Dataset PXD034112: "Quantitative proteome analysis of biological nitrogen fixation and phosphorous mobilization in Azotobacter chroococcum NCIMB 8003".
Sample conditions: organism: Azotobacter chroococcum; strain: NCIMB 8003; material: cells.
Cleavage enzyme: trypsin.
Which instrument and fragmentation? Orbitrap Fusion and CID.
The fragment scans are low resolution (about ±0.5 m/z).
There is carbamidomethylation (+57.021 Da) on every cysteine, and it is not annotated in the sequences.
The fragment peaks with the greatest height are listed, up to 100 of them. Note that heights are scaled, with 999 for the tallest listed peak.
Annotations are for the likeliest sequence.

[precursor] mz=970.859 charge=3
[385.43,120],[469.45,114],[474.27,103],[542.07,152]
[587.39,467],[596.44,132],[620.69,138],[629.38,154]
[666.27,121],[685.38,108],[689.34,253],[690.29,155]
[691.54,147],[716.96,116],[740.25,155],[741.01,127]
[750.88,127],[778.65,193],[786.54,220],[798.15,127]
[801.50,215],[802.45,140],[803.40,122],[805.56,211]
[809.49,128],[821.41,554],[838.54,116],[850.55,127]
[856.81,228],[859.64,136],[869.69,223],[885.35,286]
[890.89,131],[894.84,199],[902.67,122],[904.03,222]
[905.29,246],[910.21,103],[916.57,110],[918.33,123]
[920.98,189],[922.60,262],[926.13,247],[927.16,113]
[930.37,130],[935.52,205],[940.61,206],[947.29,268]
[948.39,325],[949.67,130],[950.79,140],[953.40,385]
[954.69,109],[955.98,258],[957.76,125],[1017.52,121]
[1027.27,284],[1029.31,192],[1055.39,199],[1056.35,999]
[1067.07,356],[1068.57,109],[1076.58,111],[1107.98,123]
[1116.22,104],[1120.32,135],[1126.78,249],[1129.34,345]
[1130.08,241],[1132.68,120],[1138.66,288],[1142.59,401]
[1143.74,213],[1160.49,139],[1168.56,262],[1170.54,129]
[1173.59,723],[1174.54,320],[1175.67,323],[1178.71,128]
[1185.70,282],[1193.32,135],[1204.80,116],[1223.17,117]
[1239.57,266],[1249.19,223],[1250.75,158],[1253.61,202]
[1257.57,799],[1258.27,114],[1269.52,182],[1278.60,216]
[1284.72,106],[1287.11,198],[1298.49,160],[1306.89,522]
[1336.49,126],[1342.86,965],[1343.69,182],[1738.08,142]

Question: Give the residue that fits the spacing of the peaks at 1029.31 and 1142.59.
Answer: Between the peaks lies a gap of 113.28, matching leucine or isoleucine (L/I), for which the residue mass is 113.08.

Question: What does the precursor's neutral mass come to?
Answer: 2909.555 Da. Working: subtract the proton mass 1.00728 from the m/z, then multiply by 3.

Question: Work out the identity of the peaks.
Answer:
mz,ion
1076.58,y9
1173.59,y10 +P
587.39,y10++
821.41,y14++
885.35,y15++ +K
666.27,y17+++ +NI
1027.27,y18++ +G
1129.34,y20++ +FG
1193.32,y21++ +Q
1257.57,y22++ +Q
1306.89,y23++ +V
801.50,b7
1029.31,b10 +GGN
1142.59,b11 +I
1738.08,b16
869.69,b16++
918.33,b17++ +P
953.40,b18++ +A
1067.07,b20++ +NL
1204.80,b22++ +FQ
1269.52,b23++ or y11-NH3
802.45,b7 isotope
1143.74,b11 isotope
1174.54,y10 isotope

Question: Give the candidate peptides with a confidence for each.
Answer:
  VQAVQQFGGNIKPEQLPANLFQEQAR 99%

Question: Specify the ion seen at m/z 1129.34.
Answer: Ion: y20++. m/z: 1129.34. Corresponds to the last 20 residues (FGGNIKPEQLPANLFQEQAR), charge 2+.

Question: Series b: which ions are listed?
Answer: b7, b10, b11, b16, b17, b18, b20 and b22.